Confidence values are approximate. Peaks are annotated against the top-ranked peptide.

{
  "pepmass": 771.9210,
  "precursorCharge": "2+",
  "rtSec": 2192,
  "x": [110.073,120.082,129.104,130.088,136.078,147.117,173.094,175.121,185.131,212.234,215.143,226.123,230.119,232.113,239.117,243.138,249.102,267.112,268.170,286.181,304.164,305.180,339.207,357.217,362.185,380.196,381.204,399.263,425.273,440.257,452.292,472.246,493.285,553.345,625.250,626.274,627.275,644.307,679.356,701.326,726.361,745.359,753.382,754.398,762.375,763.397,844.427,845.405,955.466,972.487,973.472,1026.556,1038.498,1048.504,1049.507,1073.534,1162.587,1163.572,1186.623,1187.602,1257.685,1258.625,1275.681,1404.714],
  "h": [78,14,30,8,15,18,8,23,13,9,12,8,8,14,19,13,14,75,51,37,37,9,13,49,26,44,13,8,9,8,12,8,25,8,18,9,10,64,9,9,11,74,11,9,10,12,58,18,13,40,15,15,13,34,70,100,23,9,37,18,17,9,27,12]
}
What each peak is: 173.094 is b2+, 175.121 is y1+, 185.131 is internal-LA, 215.143 is internal-TL, 226.123 is internal-PQ, 268.170 is b3-H2O+, 286.181 is b3+, 304.164 is y2+, 339.207 is b4-H2O+, 357.217 is b4+, 399.263 is internal-TLAL, 452.292 is b5-H2O+, 553.345 is b6-H2O+, 627.275 is y5-NH3+, 644.307 is y5+, 745.359 is y6+, 763.397 is precursor-NH3++, 844.427 is y7+, 955.466 is y8-NH3+, 972.487 is y8+, 1073.534 is y9+, 1186.623 is y10+
Matches:
1) ATLALTQVTPQDER (confidence 0.99)
Mods: none; Elemental formula: C65H111N19O24; Theoretical neutral mass: 1541.8049 Da; Precursor mass error: +14.6 ppm; Intensity explained: 45%; Protein: Cell surface glycoprotein MUC18 (MCAM, P43121); Species: Homo sapiens; Order taken from the database: A1-T2, P10-D12

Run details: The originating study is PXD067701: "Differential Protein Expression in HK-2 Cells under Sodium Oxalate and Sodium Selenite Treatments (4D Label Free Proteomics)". The analysed material came from Homo sapiens. Digestion: trypsin. How were the spectra acquired? On Q Exactive, using HCD.